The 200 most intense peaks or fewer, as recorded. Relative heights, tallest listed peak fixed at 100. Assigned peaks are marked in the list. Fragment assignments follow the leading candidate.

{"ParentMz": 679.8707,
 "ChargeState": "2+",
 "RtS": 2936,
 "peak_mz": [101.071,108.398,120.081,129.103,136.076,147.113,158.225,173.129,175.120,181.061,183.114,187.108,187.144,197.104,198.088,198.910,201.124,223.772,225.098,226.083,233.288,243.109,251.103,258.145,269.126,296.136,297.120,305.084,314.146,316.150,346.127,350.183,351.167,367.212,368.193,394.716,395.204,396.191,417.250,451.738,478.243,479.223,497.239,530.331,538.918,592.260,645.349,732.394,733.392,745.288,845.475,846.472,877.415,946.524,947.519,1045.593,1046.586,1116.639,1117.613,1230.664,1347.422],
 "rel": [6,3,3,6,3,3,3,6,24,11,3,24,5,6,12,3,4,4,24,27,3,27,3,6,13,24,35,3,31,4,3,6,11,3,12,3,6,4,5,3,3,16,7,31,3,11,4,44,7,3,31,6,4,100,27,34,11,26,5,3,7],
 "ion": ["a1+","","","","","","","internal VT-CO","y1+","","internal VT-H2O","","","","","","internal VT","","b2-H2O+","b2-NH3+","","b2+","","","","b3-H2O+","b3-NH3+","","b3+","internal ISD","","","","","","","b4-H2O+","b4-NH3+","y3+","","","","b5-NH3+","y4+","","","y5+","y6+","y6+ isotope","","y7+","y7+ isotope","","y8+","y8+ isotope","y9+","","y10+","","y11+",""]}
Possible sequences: {"QNAVTISDILER": "high, 99%"}
Elemental formula: C57H99N17O21
Theoretical neutral mass: 1357.7201 Da
Precursor mass error: +4.9 ppm
Cleavages seen: 10 of 11
Species: Sordaria macrospora
Neutral mass: 1357.727 Da
Order not fixed by the main ion series: L10-E11

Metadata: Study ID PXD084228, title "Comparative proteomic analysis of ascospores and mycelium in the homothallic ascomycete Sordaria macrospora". The analysed material came from Sordaria macrospora. The sample: genotype: wild type; medium: SWG medium. The proteins underwent trypsin digestion. Mass spectrometer Q Exactive HF, fragmentation HCD.